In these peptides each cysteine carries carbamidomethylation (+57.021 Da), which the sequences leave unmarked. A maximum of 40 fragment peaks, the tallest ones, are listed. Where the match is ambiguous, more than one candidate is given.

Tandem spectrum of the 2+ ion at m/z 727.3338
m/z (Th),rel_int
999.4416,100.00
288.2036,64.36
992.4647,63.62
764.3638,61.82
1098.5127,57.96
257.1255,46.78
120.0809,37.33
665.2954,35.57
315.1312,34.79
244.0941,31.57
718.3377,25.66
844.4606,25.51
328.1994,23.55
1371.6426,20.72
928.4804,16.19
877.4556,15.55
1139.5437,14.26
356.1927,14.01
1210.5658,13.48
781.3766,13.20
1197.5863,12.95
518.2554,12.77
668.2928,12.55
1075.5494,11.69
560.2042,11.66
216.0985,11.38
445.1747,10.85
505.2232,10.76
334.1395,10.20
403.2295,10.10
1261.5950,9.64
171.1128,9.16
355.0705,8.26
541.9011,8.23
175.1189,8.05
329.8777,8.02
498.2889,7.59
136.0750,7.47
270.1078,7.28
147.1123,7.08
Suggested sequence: QDAFDIVM[+15.9949]N[+0.9840]DIR
Assignment confidence: 99%
Also possible: n/a
Chemical formula: C61H96N16O23S
Precursor mass error: -1.7 ppm
Backbone bonds with an ion: 10 of 11
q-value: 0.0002
Protein match: Nicotinamide riboside kinase 2 (LOC113499192, A0A7E5W418)
Location: 209-220
Species: Trichoplusia ni
Neutral mass: 1452.653 Da
Residues the ladder does not order: Q1-D2
Fragment annotation: y1 (175.12), y2 (288.20), y3 (403.23), y4 (518.26), y5 (665.30), y6 (764.36), y7 (877.46), y8 (992.46), y9 (1139.54), y10 (1210.57), b2 (244.09), b3 (315.13), y8-CH4SO (928.48), y9-CH4SO (1075.55), b4-NH3 (445.17), b5-NH3 (560.20), a2 (216.10), precursor-H2O++ (718.34), internal DAF (334.14), imm. F (120.08)

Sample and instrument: Species in the dataset: Spodoptera frugiperda and Trichoplusia ni. The sample: strain: High Five; material: cells; extract: tryptic peptides, high pH reversed-phase prefractionated; method: MaxQuant Andromeda peak list, HCD FTMS. Enzyme used for proteolysis: trypsin. Charge deconvolution was applied to those fragments whose charge was readable.